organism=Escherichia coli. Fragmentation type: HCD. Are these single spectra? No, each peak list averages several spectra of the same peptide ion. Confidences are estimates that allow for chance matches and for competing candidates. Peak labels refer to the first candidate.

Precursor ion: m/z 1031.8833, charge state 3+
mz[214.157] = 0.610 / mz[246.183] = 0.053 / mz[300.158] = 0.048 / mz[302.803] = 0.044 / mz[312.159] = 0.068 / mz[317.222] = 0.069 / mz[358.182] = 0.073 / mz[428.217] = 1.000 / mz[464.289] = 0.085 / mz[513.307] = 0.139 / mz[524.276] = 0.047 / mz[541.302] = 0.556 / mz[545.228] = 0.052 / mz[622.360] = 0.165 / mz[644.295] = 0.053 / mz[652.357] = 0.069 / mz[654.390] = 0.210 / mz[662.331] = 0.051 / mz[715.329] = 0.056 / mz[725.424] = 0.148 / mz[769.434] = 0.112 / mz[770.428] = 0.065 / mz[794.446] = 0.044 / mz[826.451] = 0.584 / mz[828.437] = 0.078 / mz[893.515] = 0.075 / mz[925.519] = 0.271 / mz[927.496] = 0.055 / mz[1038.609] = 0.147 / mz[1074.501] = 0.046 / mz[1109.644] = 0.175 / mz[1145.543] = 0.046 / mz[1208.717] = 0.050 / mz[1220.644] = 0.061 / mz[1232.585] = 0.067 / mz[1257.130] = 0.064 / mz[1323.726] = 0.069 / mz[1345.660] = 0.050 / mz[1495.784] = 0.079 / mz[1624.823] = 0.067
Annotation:
* 214.157 = a2
* 246.183 = y2
* 300.158 = internal LDA
* 317.222 = y3
* 428.217 = b4
* 464.289 = y4
* 513.307 = a5
* 541.302 = b5
* 622.360 = y6
* 654.390 = b6
* 725.424 = b7
* 769.434 = y7
* 770.428 = y7 13C
* 794.446 = b8-H2O
* 826.451 = y8
* 893.515 = b9-H2O
* 925.519 = y9
* 1038.609 = y10
* 1109.644 = y11
* 1208.717 = y12
* 1220.644 = y24²⁺
* 1323.726 = y13
* 1495.784 = y15
* 1624.823 = y16
Peptide matches:
  [Carbamidomethyl]-ALDAIIASVTESLKEGDDVALVGFGTFAVK	probable, 95%
Molecular formula: C139H225N33O46
Calculated monoisotopic mass: 3092.6281 Da
Protein: DNA-binding protein HU-beta (hupB, P0ACF4)
Order not shown by the fragments: A1-A4, S8-K14, G16-D17, G25-T26, V29-K30